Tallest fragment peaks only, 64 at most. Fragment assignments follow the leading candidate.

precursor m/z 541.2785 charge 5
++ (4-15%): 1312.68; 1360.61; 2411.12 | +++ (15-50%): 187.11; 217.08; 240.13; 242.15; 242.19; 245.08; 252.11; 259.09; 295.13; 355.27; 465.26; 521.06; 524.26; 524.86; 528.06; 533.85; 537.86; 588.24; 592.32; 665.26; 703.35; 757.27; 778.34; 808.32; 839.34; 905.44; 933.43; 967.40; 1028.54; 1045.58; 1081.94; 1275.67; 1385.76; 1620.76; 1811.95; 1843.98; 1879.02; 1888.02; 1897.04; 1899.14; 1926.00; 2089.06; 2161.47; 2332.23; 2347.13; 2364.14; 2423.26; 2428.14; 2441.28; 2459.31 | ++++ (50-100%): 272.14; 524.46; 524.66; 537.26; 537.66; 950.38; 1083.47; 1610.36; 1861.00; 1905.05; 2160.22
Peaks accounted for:
a_2 217.08
b_2 245.08
b_10(2+) 592.32
y_5 665.26
y_6 778.34
y_10 1275.67
b_11 1312.68
b_15 1811.95
y_17 2089.06
b_20-H2O 2423.26
b_20 2441.28
Top hit: DEKLQGK(me3)INDEDKQKILDKC(cam)NE
Est. probability: 20%
Next best: DEK(me3)LQGKINDEDKQKILDKC(cam)NE, probability 15%
The doubt is over which residue is modified.
Observed mass: 2701.356 Da

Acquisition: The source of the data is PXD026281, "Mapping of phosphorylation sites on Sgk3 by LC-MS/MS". This sample is of Homo sapiens origin. The study maps phosphorylation sites on recombinant human Sgk3 kinase purified from two expression hosts, insect Sf9 cells and human HEK 293T cells, to check stimulation loop, turn motif and hydrophobic motif phosphorylation. Each purified protein was digested with GluC and analysed by LC-MS/MS. Sample conditions: strain: HEK 293T cells (expression host); material: purified recombinant Sgk3 protein; extract: GluC digest. The peptides result from digestion with Glu-C. Data were collected on Q Exactive. Fragments with a clear isotope pattern were recalculated as singly charged ions.